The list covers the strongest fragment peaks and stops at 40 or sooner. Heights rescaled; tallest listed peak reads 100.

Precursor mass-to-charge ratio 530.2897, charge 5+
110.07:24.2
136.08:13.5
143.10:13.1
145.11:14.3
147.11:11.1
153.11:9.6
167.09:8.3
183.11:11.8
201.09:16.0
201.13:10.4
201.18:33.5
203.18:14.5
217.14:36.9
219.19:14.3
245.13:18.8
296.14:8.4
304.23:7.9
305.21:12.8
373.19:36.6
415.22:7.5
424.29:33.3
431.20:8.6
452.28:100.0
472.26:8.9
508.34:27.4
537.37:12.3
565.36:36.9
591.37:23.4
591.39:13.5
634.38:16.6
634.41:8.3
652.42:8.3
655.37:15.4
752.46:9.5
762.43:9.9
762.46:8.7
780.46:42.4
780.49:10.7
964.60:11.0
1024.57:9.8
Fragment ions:
mz,ion
508.34,y2
655.37,y3
452.28,b1
565.36,b2
780.46,b4
1024.57,b6
591.37,y3-64
634.38,b3-18
762.43,b4-18
424.29,a1
537.37,a2
752.46,a4
201.09,int. AE
245.13,int. PF
296.14,int. TGH
373.19,int. QPF
472.26,int. PFQV
110.07,immonium H
305.21,tag ion
Proposed sequence: (itraq8)-FLSQPFQVAEVFTGHM(ox)GK(itraq8) (confidence 90%)
Elemental formula: C108[13C]14H187N29[15N]2O32S; Calculated monoisotopic mass: 2646.4090 Da; Precursor error: +1.2 ppm; Explained intensity: 63%; Bonds covered: 6 of 17; Measured neutral mass: 2646.412 Da

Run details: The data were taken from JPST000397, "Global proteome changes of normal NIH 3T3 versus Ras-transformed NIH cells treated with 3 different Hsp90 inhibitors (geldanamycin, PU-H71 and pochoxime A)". Sample from Mus musculus. Sample conditions: material: cultured fibroblast cells; time: 24 h treatment; medium: DMEM with 10% fetal bovine serum; mixed in run: normal NIH-3T3 and Ras-transformed NIH-3T3 cells treated with vehicle (DMSO), geldanamycin, PU-H71 or pochoxime A. enzyme=trypsin. Recorded on TripleTOF 5600.